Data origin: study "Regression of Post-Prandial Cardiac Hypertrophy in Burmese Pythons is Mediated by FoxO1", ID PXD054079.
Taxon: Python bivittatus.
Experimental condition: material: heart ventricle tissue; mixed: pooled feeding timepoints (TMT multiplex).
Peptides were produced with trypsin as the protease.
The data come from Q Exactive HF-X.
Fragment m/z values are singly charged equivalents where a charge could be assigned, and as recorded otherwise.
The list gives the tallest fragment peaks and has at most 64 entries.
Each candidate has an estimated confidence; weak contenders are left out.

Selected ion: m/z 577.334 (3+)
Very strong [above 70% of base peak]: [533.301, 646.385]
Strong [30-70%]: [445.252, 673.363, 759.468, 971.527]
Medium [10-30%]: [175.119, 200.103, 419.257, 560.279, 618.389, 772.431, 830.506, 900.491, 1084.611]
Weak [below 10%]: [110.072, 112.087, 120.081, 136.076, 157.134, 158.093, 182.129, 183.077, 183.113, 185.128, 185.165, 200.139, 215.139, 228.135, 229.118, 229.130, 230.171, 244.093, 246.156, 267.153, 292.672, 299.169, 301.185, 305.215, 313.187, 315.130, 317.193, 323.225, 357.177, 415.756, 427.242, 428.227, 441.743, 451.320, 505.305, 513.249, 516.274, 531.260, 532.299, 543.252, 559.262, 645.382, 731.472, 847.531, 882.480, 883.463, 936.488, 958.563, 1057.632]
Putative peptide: [TMTpro]-NNILAQVLDQAAR
Estimated confidence: confident, 99%
Modified residues: a TMTpro tag on the N-terminus
Theoretical neutral mass: 1728.9807 Da
Share of listed intensity explained: 91%
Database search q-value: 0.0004
Species: Python bivittatus
Precursor neutral mass: 1728.980 Da
Annotated peaks: immonium R-NH3 = 112.087 | internal LA-CO = 157.134 | y1-NH3 = 158.093 | y1 = 175.119 | internal LA = 185.128 | internal AQ = 200.103 | internal NI-CO = 200.139 | internal NI = 228.135 | internal LD = 229.118 | y2-NH3 = 229.130 | internal DQ = 244.093 | y2 = 246.156 | internal AQV = 299.169 | whole tag = 305.215 | internal LAQ = 313.187 | internal DQA = 315.130 | y3 = 317.193 | internal LDQ = 357.177 | b1 = 419.257 | y4-H2O = 427.242 | y4-NH3 = 428.227 | y8-H2O 2+ = 441.743 | y4 = 445.252 | a2 = 505.305 | b2-NH3 = 516.274 | b2 = 533.301 | y5-NH3 = 543.252 | y5 = 560.279 | a3 = 618.389 | b3 = 646.385 | y6 = 673.363 | a4 = 731.472 | b4 = 759.468 | y7 = 772.431 | b5 = 830.506 | y8-H2O = 882.480 | y8-NH3 = 883.463 | y8 = 900.491 | b6 = 958.563 | y9 = 971.527 | b7 = 1057.632 | y10 = 1084.611